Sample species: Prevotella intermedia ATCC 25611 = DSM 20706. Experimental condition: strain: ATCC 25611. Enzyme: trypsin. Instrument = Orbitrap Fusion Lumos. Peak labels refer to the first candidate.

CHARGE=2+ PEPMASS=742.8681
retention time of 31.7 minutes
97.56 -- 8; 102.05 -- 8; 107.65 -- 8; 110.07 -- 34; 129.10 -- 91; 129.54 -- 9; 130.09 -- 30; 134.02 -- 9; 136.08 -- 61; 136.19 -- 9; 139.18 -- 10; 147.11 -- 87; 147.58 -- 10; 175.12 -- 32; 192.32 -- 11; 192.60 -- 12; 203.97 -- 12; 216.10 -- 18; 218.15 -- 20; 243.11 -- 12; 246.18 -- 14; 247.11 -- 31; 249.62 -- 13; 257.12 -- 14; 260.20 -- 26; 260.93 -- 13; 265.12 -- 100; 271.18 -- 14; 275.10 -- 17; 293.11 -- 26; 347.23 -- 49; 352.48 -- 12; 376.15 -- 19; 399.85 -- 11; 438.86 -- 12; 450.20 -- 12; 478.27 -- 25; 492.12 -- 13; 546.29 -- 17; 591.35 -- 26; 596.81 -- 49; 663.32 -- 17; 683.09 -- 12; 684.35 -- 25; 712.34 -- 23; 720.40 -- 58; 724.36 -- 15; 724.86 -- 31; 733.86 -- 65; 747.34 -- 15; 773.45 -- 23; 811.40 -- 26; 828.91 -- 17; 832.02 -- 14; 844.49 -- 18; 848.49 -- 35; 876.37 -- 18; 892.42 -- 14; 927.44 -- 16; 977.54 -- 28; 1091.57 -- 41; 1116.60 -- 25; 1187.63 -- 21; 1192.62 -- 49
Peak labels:
147.11  y1 +K
260.20  y2 +L
347.23  y3 +S
478.27  y4 +M
591.35  y5 +L
720.40  y6 +E
848.49  y7 +K
977.54  y8 +E
1091.57  y9 +N
546.29  y9++
1192.62  y10 +T
596.81  y10++
293.11  b2 +EY
129.10  y1-H2O
130.09  y1-NH3
275.10  b2-H2O
376.15  b3-H2O
876.37  b7-H2O
102.05  a1
265.12  a2
733.86  precursor-H2O++
216.10  int TN
136.08  imm. Y
Top hit: EYTNEKELMSLK - 99%
Elemental formula: C64H105N15O23S | Calculated monoisotopic mass: 1483.7228 Da | Cleavages seen: 10 of 11 | Measured neutral mass: 1483.722 Da